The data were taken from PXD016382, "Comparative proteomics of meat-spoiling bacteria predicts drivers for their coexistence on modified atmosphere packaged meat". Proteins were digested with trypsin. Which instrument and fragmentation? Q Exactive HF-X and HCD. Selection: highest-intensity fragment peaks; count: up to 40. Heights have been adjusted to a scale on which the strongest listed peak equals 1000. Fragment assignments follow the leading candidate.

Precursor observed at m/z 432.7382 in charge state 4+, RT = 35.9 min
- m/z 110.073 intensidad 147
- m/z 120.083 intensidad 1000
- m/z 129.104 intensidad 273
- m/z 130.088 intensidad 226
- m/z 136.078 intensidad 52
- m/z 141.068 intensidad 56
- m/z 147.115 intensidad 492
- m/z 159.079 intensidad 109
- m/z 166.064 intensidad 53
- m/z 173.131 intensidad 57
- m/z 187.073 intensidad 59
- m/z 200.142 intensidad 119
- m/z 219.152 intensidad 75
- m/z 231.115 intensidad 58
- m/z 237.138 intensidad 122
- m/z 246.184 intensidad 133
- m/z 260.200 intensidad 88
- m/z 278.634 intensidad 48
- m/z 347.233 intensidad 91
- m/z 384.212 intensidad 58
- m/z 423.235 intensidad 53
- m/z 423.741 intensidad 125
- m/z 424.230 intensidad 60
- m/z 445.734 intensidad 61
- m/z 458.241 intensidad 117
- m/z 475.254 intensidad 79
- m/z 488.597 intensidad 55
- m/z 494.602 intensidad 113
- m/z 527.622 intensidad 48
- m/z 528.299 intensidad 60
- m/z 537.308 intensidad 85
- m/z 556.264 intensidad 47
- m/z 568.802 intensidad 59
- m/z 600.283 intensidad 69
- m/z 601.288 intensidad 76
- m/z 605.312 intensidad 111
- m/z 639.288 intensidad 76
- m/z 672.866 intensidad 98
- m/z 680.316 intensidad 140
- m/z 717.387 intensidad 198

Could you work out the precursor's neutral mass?
First m/z − 1.00728, then × 4: 1726.924 Da.

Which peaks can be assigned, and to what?
147.115 -> y1 | 260.200 -> y2 | 347.233 -> y3 | 537.308 -> y10++ | 672.866 -> y13++ | 494.602 -> y14+++ | 527.622 -> y15+++ | 384.212 -> b3 | 556.264 -> b5 | 278.634 -> b5++ | 568.802 -> b10++ | 129.104 -> y1-H2O | 130.088 -> y1-NH3 | 528.299 -> y10-H2O++ | 219.152 -> a2 | 141.068 -> internal-GT-H2O | 159.079 -> internal-GT | 237.138 -> internal-VH | 110.073 -> imm H | 120.083 -> imm F

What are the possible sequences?
FVHGDVIRPDSGTSLK (99%)

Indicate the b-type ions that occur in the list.
b3, b5 and b10.

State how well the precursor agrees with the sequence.
The error is +13.6 ppm relative to the theoretical m/z of 432.7323.

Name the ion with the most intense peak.
At m/z 120.083 the ion is imm F, which denotes the immonium ion of phenylalanine.